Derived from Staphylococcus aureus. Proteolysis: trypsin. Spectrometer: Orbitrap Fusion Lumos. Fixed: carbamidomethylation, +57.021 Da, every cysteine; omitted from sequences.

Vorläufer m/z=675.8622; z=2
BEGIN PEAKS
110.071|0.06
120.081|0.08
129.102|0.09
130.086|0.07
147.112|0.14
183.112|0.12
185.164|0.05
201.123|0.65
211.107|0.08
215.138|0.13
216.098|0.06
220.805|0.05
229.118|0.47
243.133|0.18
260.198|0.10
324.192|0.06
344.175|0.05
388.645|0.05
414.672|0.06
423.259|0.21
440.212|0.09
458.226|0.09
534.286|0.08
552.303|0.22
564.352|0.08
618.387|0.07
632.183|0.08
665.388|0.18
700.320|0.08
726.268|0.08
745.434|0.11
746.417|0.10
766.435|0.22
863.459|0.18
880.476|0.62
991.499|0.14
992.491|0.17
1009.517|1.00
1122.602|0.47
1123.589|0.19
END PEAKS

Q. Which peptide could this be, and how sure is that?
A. EVIENTIEYLK - 99%

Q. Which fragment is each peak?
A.
129.102	y1-H2O
130.086	y1-NH3
147.112	y1
201.123	a2
211.107	b2-H2O
215.138	internal-TI
216.098	internal-NT
229.118	b2
243.133	internal-IE
260.198	y2
324.192	b3-H2O
423.259	y3
458.226	internal-IENT
534.286	y4-H2O
552.303	y4
665.388	y5
766.435	y6
880.476	y7
991.499	y8-H2O
992.491	y8-NH3
1009.517	y8
1122.602	y9

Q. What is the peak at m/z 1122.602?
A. The peak at m/z 1122.602 is y9: the last 9 residues (IENTIEYLK), charge 1+.

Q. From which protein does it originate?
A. Arginase (arg, P60087), residues 207 to 217.

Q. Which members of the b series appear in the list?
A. b2.

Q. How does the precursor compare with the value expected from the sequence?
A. The error is +1.5 ppm, given a calculated m/z of 675.8612.